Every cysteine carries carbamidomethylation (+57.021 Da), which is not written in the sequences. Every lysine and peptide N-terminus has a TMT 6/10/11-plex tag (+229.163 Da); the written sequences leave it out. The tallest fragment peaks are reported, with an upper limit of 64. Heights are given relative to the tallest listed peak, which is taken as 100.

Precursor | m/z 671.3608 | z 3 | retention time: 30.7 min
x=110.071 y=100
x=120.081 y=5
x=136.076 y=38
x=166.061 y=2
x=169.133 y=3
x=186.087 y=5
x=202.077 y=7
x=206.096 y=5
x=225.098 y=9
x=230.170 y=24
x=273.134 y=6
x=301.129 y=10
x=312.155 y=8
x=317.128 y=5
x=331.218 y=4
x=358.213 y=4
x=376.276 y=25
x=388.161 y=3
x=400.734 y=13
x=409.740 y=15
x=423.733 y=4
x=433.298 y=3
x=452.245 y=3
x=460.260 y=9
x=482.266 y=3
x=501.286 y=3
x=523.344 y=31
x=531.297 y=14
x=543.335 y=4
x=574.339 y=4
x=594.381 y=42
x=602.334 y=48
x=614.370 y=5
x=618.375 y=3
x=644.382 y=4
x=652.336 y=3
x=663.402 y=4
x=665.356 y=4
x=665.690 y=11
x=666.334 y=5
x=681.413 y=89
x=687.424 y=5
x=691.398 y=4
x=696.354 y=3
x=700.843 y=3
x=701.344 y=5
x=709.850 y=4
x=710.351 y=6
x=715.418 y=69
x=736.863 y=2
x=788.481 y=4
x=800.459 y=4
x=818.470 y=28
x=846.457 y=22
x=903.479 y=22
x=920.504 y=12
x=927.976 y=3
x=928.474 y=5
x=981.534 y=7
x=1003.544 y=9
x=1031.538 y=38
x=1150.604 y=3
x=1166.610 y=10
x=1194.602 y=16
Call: TEAALMGQYHSAFK
Confidence in the match: 99%
PTMs: only the fixed ones
Calculated monoisotopic mass: 2011.0603 Da
Bond coverage: 13 of 13
Precursor neutral mass: 2011.061 Da
Order not fixed by the main ion series: none
Fragment annotation:
m/z 376.276: y1
m/z 523.344: y2
m/z 594.381: y3
m/z 681.413: y4
m/z 818.470: y5
m/z 409.740: y5^2
m/z 981.534: y6
m/z 1166.610: y8
m/z 331.218: b1
m/z 460.260: b2
m/z 531.297: b3
m/z 602.334: b4
m/z 715.418: b5
m/z 846.457: b6
m/z 903.479: b7
m/z 1031.538: b8
m/z 1194.602: b9
m/z 666.334: b10^2
m/z 709.850: b11^2
m/z 663.402: y4-H2O
m/z 800.459: y5-H2O
m/z 400.734: y5-H2O^2
m/z 482.266: y6-H2O^2
m/z 700.843: b11-H2O^2
m/z 574.339: a4
m/z 687.424: a5
m/z 1003.544: a8
m/z 665.356: p-H2O^3
m/z 665.690: p-NH3^3
m/z 186.087: GQ internal
m/z 225.098: HS internal
m/z 273.134: YH-CO internal
m/z 301.129: YH internal
m/z 317.128: MGQ internal
m/z 388.161: YHS internal
m/z 110.071: H immonium
m/z 120.081: F immonium
m/z 136.076: Y immonium
m/z 230.170: intact tag
m/z 701.344: b11-H2O^2 13C
m/z 710.351: b11^2 13C

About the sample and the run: The biological material was derived from Chryseobacterium sp. P567. Recorded for this sample: strain: WX1; material: cells; time: 24 h; medium: doxycycline degradation medium. Proteins were subjected to digestion with trypsin. Fragment spectra were generated by HCD and measured on Orbitrap Exploris 480.